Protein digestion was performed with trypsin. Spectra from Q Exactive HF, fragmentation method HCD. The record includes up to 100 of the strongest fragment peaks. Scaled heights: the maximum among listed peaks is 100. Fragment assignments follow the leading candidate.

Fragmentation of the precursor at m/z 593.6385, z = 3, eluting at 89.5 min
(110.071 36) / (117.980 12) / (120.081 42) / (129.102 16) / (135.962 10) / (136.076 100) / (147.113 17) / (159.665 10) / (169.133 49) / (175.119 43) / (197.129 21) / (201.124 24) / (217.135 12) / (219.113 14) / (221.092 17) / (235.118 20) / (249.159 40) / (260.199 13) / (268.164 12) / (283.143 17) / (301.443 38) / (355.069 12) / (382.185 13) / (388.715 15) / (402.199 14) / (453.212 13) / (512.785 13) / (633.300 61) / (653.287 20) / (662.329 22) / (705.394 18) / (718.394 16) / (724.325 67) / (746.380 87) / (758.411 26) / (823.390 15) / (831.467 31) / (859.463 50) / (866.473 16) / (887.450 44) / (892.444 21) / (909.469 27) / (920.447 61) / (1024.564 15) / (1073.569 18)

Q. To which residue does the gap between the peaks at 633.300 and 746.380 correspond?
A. The distance between the peaks is 113.080, which fits the residue mass of leucine or isoleucine (L/I), 113.084.

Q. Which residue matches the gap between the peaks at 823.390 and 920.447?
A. The peaks are 97.057 apart, matching proline (P) with residue mass 97.053.

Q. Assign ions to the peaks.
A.
* 175.119 = y1 +R
* 453.212 = y3 +YD
* 653.287 = y5 +AE
* 724.325 = y6 +A
* 823.390 = y7 +V
* 920.447 = y8 +P
* 219.113 = b2 +FA
* 633.300 = b5 +REE
* 746.380 = b6 +I
* 859.463 = b7 +I
* 831.467 = a7
* 169.133 = int. PV-CO
* 197.129 = int. PV
* 268.164 = int. PVA
* 120.081 = imm(F)
* 136.076 = imm(Y)

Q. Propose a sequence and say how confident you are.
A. FAREEIIPVAAEYDR (confidence 99%)

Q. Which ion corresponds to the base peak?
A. The signal at m/z 136.076 corresponds to imm(Y), namely the immonium ion of tyrosine.

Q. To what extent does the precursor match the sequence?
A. The expected m/z is 593.6406, making the error -3.5 ppm.

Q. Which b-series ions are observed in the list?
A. b2, b5, b6 and b7.